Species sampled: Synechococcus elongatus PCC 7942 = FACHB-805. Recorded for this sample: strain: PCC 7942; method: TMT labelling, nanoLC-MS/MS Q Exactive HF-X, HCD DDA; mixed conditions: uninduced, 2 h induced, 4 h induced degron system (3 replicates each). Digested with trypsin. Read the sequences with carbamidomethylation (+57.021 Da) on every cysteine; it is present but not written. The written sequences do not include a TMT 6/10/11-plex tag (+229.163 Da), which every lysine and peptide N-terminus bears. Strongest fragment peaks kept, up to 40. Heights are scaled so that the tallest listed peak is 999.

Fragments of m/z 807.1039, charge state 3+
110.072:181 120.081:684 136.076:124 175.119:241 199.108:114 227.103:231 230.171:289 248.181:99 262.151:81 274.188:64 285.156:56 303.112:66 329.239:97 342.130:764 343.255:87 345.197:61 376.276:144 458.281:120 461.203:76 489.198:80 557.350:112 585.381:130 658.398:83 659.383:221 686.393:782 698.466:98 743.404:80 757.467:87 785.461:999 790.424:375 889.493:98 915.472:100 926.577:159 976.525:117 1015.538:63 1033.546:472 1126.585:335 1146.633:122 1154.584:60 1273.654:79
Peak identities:
Imm-F: 120.08
y(1): 175.12
int(PE-CO): 199.11
int(PE): 227.10
tag ion: 230.17
y(2): 262.15
int(GNL): 285.16
int(MGN): 303.11
b(1): 329.24
int(PED): 342.13
b(2): 458.28
int(PEDF): 489.20
b(3): 557.35
a(4): 658.40
y(6): 659.38
b(4): 686.39
a(5): 757.47
b(5): 785.46
y(7): 790.42
y(8): 889.49
y(9): 976.53
y(10)-H2O: 1015.54
y(10): 1033.55
b(8): 1126.59
y(11): 1146.63
b(9): 1273.65
Ranked matches:
* VEVEVPEDFLGSVMGNLISR | fairly confident, 90%
Molecular formula: C104[13C]4H176N25[15N]O34S | Precursor error: +9.5 ppm | Bonds covered: 14 of 19 | Protein: Elongation factor G (fusA, Q31PV4) | Location: 607-626 | Taxon: Synechococcus elongatus | Neutral mass: 2418.290 Da | Residues the ladder does not order: P6-D8, G15-I18